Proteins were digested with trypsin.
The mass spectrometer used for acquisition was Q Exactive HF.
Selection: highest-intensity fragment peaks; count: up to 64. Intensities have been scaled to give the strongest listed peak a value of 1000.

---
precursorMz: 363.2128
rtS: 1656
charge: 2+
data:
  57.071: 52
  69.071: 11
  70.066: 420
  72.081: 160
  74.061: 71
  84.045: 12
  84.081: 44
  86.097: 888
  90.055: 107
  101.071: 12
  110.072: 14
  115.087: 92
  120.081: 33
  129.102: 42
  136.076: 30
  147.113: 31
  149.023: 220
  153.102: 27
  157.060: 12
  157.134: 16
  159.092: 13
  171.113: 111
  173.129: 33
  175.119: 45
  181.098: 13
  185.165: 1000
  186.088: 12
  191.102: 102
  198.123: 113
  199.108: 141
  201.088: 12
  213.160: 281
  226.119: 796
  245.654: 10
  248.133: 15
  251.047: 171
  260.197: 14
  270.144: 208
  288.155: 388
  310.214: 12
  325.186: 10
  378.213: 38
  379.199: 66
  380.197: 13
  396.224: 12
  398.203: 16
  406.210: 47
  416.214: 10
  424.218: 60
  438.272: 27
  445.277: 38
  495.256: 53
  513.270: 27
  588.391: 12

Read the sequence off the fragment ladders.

The precursor m/z of 363.2128 at charge 2+ translates to a neutral mass of 724.411 Da.

y series, read from the C-terminus, beginning at water plus a proton (19.018):
y1 90.055: +71.037 = A
y2 191.102: +101.047 = T
y3 288.155: +97.053 = P
y4 416.214: +128.059 = Q
y5 513.270: +97.056 = P
What remains between the final y ion and the whole peptide (MH+)? 212.15 = possibly L/I + V (order not shown)

b series, reading in from the N-terminus, initial value a proton (1.007):
b2 213.160: +212.153 = possibly L/I + V (order not shown)
b3 310.214: +97.054 = P
b4 438.272: +128.058 = Q
End of the b ladder to MH+ - H2O: 269.14 = an open gap

Putting the steps together: <gap 212.153>PQPTA. This is not a full sequence.

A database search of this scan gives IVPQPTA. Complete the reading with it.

Gap 212.153 -> IV (212.152)
Total: 724.412 Da calculated, 724.411 Da from the precursor.

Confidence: 0.98
Fragment annotation: 185.165 a2, 86.097 Imm-L/I, 226.119 PQ internal, 70.066 Imm-P, 288.155 y3, 213.160 b2, 270.144 y3-H2O, 72.081 Imm-V, 199.108 PT internal, 198.123 PQ-CO internal, 171.113 PT-CO internal, 90.055 y1, 191.102 y2, 74.061 Imm-T, 424.218 PQPT internal, 495.256 y5-H2O, 438.272 b4, 513.270 y5, 398.203 y4-H2O, 181.098 PT-H2O internal, 84.045 Imm-Q-NH3, 310.214 b3, 101.071 Imm-Q, 325.186 VPQ internal, 416.214 y4